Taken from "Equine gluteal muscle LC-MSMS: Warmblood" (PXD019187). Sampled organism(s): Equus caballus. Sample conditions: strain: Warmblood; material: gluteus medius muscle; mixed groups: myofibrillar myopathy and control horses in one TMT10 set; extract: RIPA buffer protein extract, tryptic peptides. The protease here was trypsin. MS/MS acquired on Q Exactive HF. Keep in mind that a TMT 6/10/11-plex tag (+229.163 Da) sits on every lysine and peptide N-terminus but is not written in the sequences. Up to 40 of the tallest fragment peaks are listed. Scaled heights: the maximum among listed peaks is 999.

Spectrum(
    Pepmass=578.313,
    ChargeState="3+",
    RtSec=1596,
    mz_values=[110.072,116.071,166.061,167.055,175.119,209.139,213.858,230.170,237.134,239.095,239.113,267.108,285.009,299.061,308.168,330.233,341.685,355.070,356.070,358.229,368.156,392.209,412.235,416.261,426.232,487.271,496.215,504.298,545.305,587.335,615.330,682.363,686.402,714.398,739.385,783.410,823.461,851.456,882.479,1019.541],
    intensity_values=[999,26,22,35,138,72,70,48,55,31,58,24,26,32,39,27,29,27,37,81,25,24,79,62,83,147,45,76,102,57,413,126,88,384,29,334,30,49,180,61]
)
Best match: QEQVHVTHEQIR [firm, 99%]
Mods: only the fixed ones; Molecular formula: C71[13C]4H122N23[15N]O23; Theoretical neutral mass: 1731.9219 Da; Explained intensity: 88%; Cleavages seen: 10 of 11; Protein's organism: Equus caballus; Observed mass: 1731.917 Da; Order taken from the database: Q10-I11
Peak assignments: 175.119 = y1, 416.261 = y3, 545.305 = y4, 682.363 = y5, 341.685 = y5 2+, 783.410 = y6, 392.209 = y6 2+, 882.479 = y7, 1019.541 = y8, 358.229 = b1, 487.271 = b2, 615.330 = b3, 714.398 = b4, 851.456 = b5, 426.232 = b5 2+, 330.233 = a1, 587.335 = a3, 686.402 = a4, 823.461 = a5, 209.139 = int. VH-CO, 237.134 = int. VH, 239.113 = int. TH, 267.108 = int. HE, 368.156 = int. THE, 496.215 = int. THEQ, 110.072 = Imm-H, 230.170 = tag ion